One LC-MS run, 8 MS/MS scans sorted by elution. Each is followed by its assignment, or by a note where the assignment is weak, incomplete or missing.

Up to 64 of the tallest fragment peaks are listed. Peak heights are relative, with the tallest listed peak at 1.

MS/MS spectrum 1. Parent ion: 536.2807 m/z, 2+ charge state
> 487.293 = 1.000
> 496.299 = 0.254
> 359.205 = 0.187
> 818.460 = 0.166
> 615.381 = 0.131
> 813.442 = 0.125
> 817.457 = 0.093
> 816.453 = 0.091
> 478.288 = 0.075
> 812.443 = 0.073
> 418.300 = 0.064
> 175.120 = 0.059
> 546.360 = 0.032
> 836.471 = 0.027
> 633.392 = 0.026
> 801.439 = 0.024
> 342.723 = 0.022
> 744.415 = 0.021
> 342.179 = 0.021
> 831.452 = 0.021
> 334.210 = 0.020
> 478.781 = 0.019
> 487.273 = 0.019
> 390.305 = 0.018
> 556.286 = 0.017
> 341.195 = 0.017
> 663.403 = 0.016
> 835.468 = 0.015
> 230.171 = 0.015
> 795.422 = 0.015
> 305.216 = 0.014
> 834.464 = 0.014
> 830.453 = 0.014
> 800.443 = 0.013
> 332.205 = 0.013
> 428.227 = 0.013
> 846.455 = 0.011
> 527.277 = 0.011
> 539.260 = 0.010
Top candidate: [+304.2071]-LGAS[+79.9663]PSR [40%]; something else [60%]
Matched peaks: 487.293 [p-98^2]; 359.205 [y3]; 615.381 [b4-98]; 418.300 [b1]; 175.120 [y1]; 546.360 [b3]; 342.179 [y3-17]; 390.305 [a1]; 556.286 [y6-98]; 341.195 [y3-18]; 305.216 [whole tag]; 428.227 [y4-98]; 527.277 [p-18^2]

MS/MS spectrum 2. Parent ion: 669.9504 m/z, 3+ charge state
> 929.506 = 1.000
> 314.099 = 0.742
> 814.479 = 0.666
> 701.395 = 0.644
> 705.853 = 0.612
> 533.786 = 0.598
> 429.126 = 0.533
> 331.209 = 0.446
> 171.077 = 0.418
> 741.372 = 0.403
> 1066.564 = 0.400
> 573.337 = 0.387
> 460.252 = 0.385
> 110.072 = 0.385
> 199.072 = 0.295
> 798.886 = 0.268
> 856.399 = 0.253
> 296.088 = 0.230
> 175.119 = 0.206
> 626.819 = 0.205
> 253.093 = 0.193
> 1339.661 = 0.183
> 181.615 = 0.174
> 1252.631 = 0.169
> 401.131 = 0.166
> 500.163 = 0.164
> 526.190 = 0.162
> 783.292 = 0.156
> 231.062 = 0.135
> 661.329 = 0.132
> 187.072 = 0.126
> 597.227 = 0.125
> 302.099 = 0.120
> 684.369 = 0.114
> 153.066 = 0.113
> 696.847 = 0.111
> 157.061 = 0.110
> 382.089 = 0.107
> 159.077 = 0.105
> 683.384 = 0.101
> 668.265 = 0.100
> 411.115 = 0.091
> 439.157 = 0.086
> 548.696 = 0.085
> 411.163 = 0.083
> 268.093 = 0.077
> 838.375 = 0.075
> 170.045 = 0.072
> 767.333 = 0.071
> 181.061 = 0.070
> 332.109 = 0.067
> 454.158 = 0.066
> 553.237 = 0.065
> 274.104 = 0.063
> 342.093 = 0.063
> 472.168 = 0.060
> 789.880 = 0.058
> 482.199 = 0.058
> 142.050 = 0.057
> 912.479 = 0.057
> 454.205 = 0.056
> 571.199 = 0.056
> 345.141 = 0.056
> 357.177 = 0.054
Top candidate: no peptide assigned

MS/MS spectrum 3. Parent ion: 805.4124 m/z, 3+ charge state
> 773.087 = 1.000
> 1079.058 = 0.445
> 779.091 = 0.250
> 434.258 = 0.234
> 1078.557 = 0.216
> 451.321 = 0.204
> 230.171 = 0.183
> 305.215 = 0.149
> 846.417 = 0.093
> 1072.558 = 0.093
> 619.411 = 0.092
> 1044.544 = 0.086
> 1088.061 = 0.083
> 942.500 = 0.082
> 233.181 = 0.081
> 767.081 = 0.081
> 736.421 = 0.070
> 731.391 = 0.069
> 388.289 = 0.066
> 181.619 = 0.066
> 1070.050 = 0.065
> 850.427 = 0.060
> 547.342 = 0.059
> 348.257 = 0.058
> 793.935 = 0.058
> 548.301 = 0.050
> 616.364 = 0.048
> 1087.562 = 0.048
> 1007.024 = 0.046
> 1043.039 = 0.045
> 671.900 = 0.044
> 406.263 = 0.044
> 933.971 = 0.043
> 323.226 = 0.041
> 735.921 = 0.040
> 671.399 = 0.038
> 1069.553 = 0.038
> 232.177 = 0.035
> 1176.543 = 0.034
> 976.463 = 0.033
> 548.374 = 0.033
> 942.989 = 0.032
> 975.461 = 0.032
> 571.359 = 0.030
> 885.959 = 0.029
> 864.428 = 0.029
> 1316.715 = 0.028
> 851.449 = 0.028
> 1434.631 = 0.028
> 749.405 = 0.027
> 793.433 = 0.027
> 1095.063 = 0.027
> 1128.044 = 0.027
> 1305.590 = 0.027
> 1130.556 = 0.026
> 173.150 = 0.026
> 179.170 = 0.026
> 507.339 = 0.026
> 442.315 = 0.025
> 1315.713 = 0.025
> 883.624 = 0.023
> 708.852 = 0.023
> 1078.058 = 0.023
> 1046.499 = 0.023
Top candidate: unassigned

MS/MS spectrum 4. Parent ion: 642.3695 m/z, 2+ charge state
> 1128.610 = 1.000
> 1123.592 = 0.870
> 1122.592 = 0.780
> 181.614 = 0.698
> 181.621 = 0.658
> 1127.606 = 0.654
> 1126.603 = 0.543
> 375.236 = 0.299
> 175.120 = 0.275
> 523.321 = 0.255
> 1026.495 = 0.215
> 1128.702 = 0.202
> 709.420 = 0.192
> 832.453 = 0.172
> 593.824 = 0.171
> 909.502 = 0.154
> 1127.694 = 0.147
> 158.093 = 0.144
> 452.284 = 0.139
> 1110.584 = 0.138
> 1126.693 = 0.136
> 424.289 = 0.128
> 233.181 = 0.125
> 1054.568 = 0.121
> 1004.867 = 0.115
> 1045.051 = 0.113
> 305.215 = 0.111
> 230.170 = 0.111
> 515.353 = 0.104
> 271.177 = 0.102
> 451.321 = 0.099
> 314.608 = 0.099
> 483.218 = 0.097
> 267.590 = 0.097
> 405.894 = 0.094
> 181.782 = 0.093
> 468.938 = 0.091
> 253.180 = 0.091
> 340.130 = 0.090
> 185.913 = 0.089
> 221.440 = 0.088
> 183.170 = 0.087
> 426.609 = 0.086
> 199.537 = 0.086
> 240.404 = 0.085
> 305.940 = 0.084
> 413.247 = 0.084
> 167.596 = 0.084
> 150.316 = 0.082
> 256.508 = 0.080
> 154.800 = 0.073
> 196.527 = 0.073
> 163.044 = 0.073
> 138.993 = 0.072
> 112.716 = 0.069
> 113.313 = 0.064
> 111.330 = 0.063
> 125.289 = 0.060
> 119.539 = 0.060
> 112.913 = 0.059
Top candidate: [+304.2071]-FAVSAESLR [60%]; something else [40%]
Matched peaks: 375.236 [y3]; 175.120 [y1]; 523.321 [b2]; 709.420 [b4]; 832.453 [y8]; 909.502 [b6]; 158.093 [y1-17]; 452.284 [b1]; 424.289 [a1]; 305.215 [whole tag]; 271.177 [y2-17]

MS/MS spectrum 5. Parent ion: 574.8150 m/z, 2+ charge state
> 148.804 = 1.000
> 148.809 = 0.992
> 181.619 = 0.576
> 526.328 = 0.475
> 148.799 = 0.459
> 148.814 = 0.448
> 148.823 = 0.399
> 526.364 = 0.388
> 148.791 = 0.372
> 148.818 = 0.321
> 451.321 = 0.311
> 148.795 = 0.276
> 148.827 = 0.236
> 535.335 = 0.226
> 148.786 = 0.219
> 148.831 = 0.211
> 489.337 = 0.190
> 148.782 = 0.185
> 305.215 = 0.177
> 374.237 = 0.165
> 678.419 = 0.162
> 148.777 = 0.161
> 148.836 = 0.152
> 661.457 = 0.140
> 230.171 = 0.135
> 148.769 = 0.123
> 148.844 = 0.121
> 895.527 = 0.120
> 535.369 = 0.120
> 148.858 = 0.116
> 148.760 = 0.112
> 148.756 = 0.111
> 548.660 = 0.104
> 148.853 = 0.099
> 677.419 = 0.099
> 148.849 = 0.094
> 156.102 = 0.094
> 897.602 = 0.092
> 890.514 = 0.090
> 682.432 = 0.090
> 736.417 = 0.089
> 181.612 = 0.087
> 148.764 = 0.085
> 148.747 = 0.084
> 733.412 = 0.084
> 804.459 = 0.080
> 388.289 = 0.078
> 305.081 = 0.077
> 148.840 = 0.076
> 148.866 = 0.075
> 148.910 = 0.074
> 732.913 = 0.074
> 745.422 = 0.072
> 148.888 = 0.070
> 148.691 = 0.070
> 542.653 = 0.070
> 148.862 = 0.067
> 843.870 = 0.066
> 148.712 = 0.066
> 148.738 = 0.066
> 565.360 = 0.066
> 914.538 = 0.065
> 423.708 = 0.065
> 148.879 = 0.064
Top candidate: no reliable match

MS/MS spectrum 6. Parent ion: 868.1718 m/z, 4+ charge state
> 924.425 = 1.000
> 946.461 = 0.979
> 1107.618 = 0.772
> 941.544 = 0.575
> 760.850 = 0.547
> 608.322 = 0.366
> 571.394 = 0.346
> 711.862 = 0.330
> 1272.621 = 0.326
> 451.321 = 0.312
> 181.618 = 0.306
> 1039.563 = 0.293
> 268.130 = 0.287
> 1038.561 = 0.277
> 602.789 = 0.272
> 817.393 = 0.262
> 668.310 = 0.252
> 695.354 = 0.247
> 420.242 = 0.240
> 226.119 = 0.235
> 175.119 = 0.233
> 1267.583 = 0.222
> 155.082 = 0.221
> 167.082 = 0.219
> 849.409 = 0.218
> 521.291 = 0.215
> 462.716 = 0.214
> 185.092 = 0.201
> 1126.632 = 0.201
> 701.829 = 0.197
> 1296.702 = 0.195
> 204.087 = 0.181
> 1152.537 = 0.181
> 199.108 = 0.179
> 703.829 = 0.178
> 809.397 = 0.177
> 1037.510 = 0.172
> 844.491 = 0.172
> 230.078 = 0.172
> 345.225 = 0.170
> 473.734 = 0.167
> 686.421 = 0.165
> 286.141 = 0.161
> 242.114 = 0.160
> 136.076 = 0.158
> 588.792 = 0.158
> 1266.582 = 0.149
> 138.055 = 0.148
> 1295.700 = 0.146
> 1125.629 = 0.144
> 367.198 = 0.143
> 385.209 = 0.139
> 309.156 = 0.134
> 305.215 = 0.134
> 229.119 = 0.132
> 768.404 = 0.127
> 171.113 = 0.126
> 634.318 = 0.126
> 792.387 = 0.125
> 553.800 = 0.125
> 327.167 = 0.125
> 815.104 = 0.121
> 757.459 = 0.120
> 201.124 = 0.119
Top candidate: no confident match

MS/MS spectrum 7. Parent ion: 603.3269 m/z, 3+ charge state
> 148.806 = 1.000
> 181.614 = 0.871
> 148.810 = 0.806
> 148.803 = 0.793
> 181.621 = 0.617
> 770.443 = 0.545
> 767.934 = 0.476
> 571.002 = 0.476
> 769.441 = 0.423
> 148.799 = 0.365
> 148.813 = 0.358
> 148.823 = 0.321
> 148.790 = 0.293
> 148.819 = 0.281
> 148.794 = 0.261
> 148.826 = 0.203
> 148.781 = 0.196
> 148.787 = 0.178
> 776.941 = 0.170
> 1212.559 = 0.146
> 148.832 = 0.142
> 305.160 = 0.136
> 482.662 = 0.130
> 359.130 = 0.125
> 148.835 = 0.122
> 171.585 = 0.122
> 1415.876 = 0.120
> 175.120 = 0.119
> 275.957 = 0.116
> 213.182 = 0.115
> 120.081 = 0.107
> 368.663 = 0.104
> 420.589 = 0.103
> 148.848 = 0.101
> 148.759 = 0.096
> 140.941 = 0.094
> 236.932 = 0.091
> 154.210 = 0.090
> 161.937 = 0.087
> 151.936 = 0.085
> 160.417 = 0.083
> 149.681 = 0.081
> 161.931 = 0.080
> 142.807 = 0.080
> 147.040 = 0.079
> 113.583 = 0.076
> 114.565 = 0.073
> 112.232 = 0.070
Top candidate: unassigned

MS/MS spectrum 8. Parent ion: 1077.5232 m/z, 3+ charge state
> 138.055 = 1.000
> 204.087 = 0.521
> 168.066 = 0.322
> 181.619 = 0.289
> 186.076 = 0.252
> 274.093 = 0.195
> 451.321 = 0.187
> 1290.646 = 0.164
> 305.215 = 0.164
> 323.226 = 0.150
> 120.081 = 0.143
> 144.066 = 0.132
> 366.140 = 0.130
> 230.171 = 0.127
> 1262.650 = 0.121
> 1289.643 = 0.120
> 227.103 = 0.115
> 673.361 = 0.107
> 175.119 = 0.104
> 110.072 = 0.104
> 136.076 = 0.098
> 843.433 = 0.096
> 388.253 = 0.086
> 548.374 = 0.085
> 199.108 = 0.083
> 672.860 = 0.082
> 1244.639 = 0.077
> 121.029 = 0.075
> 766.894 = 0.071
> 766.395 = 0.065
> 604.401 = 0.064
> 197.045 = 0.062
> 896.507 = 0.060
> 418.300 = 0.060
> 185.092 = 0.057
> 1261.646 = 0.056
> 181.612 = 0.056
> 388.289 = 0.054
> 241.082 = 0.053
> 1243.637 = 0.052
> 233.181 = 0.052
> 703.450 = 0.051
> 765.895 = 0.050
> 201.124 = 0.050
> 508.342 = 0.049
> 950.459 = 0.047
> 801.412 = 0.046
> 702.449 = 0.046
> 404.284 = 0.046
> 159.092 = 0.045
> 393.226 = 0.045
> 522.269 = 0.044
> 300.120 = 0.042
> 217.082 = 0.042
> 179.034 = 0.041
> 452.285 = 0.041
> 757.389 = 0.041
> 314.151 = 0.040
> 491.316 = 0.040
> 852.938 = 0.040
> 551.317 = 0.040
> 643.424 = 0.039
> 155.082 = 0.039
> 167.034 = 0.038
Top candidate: [+304.2071]-VSIYQS[+79.9663]SIDRSLERPSSSASMAGDFR [15%]; [+304.2071]-VSIY[+79.9663]QSSIDRSLERPSSSASMAGDFR [10%]; something else [75%]
Same sequence; the site is what is uncertain.
Matched peaks for the leading candidate: 305.215 [whole tag]; 120.081 [immonium F]; 1262.650 [b8]; 175.119 [y1]; 136.076 [immonium Y]; 1244.639 [b8-18]; 604.401 [b3]; 404.284 [b1]; 491.316 [b2]

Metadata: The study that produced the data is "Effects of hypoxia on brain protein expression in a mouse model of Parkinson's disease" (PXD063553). This one is from Mus musculus. The protease used was trypsin. Fragment ions were generated by HCD.